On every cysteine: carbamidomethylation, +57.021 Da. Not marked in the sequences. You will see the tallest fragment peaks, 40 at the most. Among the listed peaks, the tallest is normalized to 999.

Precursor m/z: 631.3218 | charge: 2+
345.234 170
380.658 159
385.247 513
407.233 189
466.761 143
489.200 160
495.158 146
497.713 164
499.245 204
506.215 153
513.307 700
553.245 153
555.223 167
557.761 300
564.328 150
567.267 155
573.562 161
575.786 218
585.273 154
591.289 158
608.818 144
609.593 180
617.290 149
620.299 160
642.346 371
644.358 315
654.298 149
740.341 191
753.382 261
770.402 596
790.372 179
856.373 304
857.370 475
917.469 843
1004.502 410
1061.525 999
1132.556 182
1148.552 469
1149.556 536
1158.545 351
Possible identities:
1) LSGSFQEQLPR (very high, 99%)
Theoretical neutral mass: 1260.6463 Da | Mass error: -13.6 ppm | Cleavages seen: 8 of 10 | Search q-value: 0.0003
Interpreted peaks: [(385.247, "y3"), (513.307, "y4"), (642.346, "y5"), (770.402, "y6"), (917.469, "y7"), (1004.502, "y8"), (1061.525, "y9"), (1148.552, "y10"), (620.299, "b6"), (753.382, "y6-NH3"), (499.245, "QEQL internal"), (1149.556, "y10 isotope")]

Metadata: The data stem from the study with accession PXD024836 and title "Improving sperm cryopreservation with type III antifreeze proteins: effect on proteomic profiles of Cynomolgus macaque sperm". Protease: trypsin. For these measurements the instrument was timsTOF Pro.